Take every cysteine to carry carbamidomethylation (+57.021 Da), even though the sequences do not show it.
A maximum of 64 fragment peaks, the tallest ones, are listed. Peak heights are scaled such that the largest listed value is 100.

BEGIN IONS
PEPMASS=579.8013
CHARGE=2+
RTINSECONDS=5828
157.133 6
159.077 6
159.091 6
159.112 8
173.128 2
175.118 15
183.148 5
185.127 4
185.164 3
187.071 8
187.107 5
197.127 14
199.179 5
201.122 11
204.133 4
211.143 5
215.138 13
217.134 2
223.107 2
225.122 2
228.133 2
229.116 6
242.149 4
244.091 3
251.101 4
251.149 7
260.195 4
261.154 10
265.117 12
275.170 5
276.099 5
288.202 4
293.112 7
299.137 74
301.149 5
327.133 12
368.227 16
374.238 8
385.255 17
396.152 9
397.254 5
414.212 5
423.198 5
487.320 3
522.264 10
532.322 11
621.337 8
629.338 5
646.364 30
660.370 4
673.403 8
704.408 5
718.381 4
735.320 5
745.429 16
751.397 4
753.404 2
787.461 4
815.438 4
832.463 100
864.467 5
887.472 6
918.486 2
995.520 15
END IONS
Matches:
  YYSVNFPLR: 99%
Mods: none
Precursor mass error: +1.0 ppm
Matched intensity: 60%
Bond coverage: 8 of 8
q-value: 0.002
Observed mass: 1157.588 Da
Order taken from the database: none
Peak labels: y1 = 175.12 | y2 = 288.20 | y3 = 385.26 | y4 = 532.32 | y5 = 646.36 | y6 = 745.43 | y7 = 832.46 | y8 = 995.52 | b2 = 327.13 | y3-NH3 = 368.23 | y5-NH3 = 629.34 | y7-NH3 = 815.44 | b3-H2O = 396.15 | a2 = 299.14 | int. SV-CO = 159.11 | int. PL-CO = 183.15 | int. SV = 187.11 | int. PL = 211.14 | int. YS-CO = 223.11 | int. YS = 251.10 | int. SVN = 301.15

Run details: Proteins were cut into peptides with trypsin. Measured on Q Exactive (HCD).